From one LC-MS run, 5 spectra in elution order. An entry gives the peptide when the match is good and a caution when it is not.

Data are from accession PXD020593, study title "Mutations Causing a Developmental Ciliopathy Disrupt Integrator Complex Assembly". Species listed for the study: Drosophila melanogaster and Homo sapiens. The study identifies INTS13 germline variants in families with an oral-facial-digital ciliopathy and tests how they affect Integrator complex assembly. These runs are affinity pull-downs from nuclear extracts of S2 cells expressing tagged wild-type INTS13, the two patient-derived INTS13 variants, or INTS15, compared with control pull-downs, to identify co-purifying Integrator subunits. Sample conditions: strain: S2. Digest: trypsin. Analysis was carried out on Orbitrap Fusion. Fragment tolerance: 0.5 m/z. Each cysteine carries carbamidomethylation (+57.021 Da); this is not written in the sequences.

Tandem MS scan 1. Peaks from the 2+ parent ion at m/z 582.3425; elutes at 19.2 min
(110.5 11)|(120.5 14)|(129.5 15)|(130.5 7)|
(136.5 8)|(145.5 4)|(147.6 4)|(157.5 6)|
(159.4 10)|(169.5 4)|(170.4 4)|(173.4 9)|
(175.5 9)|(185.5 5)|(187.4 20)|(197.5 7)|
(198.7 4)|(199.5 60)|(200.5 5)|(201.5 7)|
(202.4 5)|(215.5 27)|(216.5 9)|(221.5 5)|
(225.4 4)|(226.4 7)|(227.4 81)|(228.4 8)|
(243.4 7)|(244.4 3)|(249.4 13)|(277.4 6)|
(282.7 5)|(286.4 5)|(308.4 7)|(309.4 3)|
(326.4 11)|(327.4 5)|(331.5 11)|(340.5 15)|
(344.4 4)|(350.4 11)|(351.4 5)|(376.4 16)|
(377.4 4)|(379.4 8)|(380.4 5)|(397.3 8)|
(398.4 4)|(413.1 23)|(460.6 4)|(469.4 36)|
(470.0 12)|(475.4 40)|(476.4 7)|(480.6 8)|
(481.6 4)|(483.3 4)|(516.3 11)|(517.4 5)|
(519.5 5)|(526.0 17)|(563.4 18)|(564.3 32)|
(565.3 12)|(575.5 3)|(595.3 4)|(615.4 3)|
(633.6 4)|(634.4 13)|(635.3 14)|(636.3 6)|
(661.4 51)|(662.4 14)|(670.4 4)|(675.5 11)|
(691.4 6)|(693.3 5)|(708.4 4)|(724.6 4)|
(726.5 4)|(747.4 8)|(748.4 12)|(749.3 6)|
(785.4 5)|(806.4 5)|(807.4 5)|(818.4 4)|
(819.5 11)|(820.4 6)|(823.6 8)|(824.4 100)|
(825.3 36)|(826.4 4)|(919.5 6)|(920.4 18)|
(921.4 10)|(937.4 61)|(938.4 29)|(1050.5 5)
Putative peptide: LLLNYAITSR 40%
Peaks accounted for:
- y7, 824.4
- b2, 227.4
- y8, 937.4
- a2, 199.5
- y8++, 469.4
- y7 isotope, 825.3
- y8 isotope, 938.4
- y7++, 413.1
- y9++, 526.0
- b3, 340.5
- y6-NH3, 693.3
- b6-H2O, 670.4

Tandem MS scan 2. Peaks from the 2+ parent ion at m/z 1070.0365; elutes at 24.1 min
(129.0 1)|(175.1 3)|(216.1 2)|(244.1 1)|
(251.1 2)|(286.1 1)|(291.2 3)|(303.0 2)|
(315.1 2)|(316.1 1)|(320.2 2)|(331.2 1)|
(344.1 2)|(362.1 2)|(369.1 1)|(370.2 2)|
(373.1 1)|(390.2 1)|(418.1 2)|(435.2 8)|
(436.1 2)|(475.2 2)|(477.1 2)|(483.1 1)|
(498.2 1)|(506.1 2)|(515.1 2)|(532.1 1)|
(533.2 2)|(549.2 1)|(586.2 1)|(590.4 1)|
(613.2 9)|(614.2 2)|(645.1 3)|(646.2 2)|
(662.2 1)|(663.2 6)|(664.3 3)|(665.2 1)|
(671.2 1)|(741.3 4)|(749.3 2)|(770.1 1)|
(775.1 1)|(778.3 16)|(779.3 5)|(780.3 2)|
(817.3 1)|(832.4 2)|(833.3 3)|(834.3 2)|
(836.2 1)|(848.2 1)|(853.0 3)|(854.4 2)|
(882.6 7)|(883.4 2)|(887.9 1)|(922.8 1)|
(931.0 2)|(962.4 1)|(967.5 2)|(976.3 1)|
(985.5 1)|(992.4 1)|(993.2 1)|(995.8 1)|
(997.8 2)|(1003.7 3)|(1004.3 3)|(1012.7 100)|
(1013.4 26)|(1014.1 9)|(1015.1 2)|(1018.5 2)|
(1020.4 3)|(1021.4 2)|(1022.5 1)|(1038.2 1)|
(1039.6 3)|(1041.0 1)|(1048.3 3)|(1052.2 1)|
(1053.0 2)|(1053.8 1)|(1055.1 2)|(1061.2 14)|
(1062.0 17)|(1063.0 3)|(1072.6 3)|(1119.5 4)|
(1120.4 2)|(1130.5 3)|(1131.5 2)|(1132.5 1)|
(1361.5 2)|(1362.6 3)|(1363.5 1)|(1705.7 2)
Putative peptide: YPDPLIHANDSVQVDIASGK 20%; or DYRPNYELDPLTRAM(ox)IR 15%
More than one peptide fits the precursor and some of the fragments.
Peaks accounted for under the best match:
- p-NH3++, 1062.0
- p-H2O++, 1061.2
- y17++, 882.6
- b10-NH3, 1119.5
- b9-NH3, 1004.3
- y3, 291.2
- y5, 475.2
- b10-NH3 isotope, 1120.4

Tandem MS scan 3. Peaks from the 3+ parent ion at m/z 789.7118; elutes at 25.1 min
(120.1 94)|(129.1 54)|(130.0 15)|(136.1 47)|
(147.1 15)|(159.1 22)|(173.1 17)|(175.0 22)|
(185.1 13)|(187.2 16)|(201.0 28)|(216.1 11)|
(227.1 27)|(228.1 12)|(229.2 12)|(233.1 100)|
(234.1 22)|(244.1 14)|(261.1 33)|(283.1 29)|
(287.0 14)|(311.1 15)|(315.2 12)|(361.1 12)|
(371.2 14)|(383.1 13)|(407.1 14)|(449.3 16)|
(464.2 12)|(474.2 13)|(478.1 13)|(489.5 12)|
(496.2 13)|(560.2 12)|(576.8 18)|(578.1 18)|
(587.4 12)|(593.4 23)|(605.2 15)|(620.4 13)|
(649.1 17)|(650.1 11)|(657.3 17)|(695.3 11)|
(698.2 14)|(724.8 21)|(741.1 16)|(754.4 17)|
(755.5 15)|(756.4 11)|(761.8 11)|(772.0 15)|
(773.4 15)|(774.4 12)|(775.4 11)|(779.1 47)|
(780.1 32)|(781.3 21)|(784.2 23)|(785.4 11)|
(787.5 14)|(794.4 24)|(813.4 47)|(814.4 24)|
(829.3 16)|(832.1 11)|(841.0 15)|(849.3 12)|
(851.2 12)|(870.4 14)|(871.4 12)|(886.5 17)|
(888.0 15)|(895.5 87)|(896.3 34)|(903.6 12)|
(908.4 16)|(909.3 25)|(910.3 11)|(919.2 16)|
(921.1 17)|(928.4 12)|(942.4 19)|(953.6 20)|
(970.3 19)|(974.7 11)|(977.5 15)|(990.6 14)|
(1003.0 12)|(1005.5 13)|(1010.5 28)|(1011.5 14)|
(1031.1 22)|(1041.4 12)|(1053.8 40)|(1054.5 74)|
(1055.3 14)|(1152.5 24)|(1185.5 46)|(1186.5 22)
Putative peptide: FLSDDPESYKPCDPEIIVSR 98%
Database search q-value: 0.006
Protein's organism: Drosophila melanogaster
Peaks accounted for:
- a2, 233.1
- imm. F, 120.1
- y15++, 895.5
- imm. Y, 136.1
- y7, 813.4
- y10, 1185.5
- b18++ or y18++, 1053.8
- b2, 261.1
- y17++, 1010.5
- y7 isotope, 814.4
- y10++, 593.4
- y10 isotope, 1186.5
- y1, 175.0
- y11++ or b6-H2O, 657.3
- y4, 474.2
- y8, 928.4
- y5, 587.4

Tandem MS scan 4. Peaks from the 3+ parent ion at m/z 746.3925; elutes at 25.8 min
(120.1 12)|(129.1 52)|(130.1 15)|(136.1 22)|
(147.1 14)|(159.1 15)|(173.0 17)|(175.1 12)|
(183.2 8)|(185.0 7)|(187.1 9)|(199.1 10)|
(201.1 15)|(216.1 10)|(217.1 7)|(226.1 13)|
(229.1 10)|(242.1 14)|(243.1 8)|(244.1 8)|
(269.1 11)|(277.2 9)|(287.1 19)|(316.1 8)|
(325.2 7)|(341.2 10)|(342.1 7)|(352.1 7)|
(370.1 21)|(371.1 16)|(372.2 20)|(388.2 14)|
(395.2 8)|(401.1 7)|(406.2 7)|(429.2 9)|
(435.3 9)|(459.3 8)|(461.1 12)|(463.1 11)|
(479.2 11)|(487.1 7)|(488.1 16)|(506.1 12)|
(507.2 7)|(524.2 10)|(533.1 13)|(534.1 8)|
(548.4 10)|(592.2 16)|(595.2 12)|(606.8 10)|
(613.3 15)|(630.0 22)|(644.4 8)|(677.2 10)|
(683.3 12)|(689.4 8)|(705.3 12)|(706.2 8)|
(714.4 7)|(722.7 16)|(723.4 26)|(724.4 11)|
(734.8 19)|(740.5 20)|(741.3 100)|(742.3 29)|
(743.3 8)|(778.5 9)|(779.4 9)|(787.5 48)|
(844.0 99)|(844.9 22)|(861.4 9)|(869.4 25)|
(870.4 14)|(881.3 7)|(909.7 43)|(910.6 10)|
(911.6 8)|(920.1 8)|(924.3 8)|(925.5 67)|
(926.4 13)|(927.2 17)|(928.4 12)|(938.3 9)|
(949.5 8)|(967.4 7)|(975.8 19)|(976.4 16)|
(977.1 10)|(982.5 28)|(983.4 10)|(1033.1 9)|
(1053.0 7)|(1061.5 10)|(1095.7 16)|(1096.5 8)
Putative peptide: no confident match

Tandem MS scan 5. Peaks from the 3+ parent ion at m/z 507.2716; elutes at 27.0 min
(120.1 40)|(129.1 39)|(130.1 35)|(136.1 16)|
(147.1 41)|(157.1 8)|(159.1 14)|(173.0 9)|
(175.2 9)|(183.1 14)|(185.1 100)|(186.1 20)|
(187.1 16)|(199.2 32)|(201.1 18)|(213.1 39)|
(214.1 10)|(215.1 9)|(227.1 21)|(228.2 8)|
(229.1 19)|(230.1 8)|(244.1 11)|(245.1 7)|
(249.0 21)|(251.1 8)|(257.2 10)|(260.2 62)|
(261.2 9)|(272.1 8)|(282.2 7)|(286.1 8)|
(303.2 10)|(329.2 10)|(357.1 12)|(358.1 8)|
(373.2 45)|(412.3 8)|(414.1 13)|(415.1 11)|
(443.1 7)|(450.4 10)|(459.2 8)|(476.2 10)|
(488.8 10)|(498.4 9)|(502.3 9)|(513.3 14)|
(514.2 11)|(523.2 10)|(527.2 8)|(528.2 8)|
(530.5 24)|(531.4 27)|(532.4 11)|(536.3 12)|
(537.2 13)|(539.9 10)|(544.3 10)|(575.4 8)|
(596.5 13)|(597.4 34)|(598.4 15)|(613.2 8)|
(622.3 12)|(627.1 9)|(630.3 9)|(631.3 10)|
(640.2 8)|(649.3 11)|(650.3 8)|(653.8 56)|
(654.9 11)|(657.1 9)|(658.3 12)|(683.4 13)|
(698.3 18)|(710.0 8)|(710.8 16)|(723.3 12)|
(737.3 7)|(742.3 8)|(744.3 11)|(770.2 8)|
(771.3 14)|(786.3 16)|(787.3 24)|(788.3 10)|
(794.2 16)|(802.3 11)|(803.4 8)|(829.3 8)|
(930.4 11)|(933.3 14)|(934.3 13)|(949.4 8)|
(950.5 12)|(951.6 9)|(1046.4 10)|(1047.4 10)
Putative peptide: no peptide assigned